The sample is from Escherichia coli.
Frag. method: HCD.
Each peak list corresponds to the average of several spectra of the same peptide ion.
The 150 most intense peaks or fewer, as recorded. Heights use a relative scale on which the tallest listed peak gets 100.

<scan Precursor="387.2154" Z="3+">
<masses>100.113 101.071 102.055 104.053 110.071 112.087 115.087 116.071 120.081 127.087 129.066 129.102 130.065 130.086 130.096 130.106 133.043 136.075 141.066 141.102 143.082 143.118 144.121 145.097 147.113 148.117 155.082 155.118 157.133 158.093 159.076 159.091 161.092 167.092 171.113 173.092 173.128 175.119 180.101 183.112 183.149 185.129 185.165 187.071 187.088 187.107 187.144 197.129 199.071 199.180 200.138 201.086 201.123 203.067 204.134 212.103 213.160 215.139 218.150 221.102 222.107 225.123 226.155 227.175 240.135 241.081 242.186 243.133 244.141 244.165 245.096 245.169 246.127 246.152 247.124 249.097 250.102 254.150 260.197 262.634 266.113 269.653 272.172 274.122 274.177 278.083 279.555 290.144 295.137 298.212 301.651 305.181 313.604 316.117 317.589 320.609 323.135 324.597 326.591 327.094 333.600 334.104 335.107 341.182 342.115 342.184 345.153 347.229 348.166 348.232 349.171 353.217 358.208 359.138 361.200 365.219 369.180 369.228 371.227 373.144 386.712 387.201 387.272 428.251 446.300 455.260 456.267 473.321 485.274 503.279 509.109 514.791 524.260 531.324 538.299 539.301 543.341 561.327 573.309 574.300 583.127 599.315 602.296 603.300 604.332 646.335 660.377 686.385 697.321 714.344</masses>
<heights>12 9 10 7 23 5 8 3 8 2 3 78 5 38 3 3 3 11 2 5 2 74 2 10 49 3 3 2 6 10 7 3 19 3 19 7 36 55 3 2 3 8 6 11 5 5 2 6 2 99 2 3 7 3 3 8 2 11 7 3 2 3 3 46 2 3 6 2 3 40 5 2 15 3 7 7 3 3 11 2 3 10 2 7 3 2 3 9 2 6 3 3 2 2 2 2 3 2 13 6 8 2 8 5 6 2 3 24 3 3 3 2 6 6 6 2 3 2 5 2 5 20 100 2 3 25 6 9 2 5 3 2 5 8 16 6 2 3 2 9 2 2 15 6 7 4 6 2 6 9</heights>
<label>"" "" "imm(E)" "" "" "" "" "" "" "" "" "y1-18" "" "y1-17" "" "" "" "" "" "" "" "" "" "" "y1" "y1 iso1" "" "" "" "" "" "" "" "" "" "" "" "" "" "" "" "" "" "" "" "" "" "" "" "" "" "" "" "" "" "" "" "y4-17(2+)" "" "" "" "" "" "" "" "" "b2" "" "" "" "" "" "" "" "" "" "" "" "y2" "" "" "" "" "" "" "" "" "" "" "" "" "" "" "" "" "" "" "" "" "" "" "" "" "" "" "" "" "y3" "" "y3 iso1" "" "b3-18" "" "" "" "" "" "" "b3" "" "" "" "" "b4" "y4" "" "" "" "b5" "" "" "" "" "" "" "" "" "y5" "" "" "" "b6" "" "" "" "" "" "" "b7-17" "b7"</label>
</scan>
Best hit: KLEGGNDVSLK [0.90]
Modifications: none; Formula: C49H86N14O18; Protein match: Pyruvate kinase I (pykF, P0AD61)